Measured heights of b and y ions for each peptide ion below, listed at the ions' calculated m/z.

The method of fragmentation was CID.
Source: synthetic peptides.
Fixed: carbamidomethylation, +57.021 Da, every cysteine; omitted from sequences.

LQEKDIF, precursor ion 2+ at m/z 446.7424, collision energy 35
'166.086','43' [y1]
'242.150','39' [b2]
'279.170','3' [y2]
'364.203','8' [b6^2]
'371.193','5' [b3]
'390.200','11' [y6^2]
'499.287','1' [b4]
'522.292','8' [y4]
'614.314','9' [b5]
'651.335','100' [y5]
'727.398','89' [b6]
'779.393','8' [y6]

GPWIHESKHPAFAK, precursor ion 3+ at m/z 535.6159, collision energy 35
'155.081','3' [b2]
'218.150','4' [y2]
'267.158','12' [y5^2]
'335.687','42' [y6^2]
'341.161','36' [b3]
'360.677','3' [b6^2]
'365.218','17' [y3]
'399.735','5' [y7^2]
'436.255','10' [y4]
'443.251','22' [y8^2]
'454.245','13' [b4]
'468.240','10' [b8^2]
'507.772','15' [y9^2]
'576.301','60' [y10^2]
'585.296','2' [b10^2]
'591.304','17' [b5]
'620.815','4' [b11^2]
'632.844','83' [y11^2]
'670.367','25' [y6]
'694.349','9' [b12^2]
'720.346','20' [b6]
'725.883','100' [y12^2]
'729.867','65' [b13^2]
'774.410','3' [y13^2]
'798.462','4' [y7]
'807.378','7' [b7]
'885.494','7' [y8]
'935.473','19' [b8]
'1014.537','5' [y9]

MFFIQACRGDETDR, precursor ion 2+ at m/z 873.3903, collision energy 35
'279.116','5' [b2]
'391.194','14' [y3]
'426.185','17' [b3]
'520.236','59' [y4]
'539.269','2' [b4]
'540.230','1' [y9^2]
'604.260','2' [y10^2]
'635.263','3' [y5]
'660.802','4' [y11^2]
'667.327','2' [b5]
'692.285','19' [y6]
'728.821','1' [b12^2]
'734.336','6' [y12^2]
'738.364','2' [b6]
'807.870','2' [y13^2]
'848.386','1' [y7]
'1054.496','13' [b8]
'1079.453','1' [y9]
'1111.518','4' [b9]
'1226.545','100' [b10]
'1355.587','21' [b11]
'1456.635','3' [b12]
'1571.662','58' [b13]

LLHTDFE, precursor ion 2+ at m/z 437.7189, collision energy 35
'148.060','40' [y1]
'227.175','4' [b2]
'295.129','20' [y2]
'324.635','7' [y5^2]
'364.234','25' [b3]
'381.177','2' [y6^2]
'410.156','8' [y3]
'465.282','4' [b4]
'511.203','5' [y4]
'580.309','23' [b5]
'648.262','10' [y5]
'727.377','100' [b6]
'761.346','3' [y6]

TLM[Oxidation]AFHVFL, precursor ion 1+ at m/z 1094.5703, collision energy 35
'433.212','2' [b4]
'515.298','9' [y4]
'580.280','2' [b5]
'662.366','3' [y5]
'717.339','28' [b6]
'733.403','3' [y6]
'816.407','100' [b7]
'880.439','3' [y7]
'963.476','62' [b8]